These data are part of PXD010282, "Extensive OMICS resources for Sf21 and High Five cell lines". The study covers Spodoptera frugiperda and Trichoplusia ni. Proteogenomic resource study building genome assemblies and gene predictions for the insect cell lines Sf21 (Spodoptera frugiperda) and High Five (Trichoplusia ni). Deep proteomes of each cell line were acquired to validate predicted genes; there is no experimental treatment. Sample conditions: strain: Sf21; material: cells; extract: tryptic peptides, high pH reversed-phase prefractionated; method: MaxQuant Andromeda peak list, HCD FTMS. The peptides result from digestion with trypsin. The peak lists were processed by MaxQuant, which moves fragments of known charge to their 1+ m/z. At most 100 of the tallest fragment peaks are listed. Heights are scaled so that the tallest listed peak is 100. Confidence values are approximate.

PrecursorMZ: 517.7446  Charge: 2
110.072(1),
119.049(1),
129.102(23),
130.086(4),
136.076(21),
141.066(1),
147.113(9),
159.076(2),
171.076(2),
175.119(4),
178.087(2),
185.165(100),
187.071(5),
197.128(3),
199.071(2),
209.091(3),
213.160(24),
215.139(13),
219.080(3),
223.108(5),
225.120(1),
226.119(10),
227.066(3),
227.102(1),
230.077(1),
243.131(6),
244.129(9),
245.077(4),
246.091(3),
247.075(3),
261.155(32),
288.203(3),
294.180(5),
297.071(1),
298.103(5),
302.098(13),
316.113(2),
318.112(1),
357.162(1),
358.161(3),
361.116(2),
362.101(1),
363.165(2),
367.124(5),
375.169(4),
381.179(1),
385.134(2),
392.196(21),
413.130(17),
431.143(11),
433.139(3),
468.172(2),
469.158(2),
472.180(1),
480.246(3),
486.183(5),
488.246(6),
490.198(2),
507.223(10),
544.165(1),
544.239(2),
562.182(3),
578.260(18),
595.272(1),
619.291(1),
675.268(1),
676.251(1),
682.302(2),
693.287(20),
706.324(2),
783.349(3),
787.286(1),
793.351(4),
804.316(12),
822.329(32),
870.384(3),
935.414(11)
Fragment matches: y1-H2O at 129.10, y1-NH3 at 130.09, y1 at 147.11, internal-DA-CO at 159.08, a2 at 185.17, internal-DA at 187.07, b2 at 213.16, internal-LE-CO at 215.14, internal-DM-CO at 219.08, internal-ED-H2O at 227.07, internal-LE at 243.13, y2-NH3 at 244.13, internal-ED at 245.08, internal-MN at 246.09, internal-DM at 247.08, y2 at 261.16, internal-EDA-H2O at 298.10, internal-DAD at 302.10, internal-EDA at 316.11, internal-ADM at 318.11, internal-LED at 358.16, internal-DMN at 361.12, y3-NH3 at 375.17, y3 at 392.20, internal-EDAD at 431.14, internal-DADM at 433.14, y4-NH3 at 490.20, y4 at 507.22, y5 at 578.26, y6 at 693.29, y7-H2O at 804.32, y7 at 822.33, y8 at 935.41
Best match: VLEDADMNK, 0.99
PTMs: none
Elemental formula: C42H71N11O17S
Precursor error: -0.4 ppm
Stretches of unproven order: none